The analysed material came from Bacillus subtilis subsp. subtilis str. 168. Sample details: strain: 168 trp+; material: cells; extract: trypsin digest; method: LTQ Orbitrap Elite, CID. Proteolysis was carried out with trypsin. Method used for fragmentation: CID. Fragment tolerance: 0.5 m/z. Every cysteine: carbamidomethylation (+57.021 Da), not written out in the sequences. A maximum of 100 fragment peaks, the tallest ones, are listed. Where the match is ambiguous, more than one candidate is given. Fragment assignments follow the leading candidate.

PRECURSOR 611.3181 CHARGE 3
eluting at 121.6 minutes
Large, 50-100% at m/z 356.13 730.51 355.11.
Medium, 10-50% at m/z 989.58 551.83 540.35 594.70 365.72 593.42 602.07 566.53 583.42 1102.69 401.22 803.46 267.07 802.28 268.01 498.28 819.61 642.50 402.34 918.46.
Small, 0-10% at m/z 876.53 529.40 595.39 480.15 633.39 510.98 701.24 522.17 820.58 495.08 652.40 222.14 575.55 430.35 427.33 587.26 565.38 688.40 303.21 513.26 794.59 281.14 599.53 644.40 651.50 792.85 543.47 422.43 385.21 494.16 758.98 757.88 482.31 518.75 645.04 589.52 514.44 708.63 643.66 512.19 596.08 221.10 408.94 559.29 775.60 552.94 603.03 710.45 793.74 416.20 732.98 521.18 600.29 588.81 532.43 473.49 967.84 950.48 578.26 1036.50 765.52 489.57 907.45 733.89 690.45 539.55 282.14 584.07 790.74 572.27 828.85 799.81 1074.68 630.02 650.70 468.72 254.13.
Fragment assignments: 303.21 is y3 +GAR, 633.39 is y6 +CGL, 730.51 is y7 +P, 365.72 is y7++, 710.45 is y14++, 803.46 is y16++ +DA, 819.61 is b8, 876.53 is b9 +G, 989.58 is b10 +L, 1102.69 is b11 +I, 551.83 is b11++, 820.58 is b8 M+1
Proposed sequence: IIDAGDAYGLIPCGLGAR (99%)
Modified residues: only the fixed ones
Formula: C80H130N22O25S
Mass error: +1.4 ppm
Explained intensity: 24%
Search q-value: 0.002
Taxon: Bacillus subtilis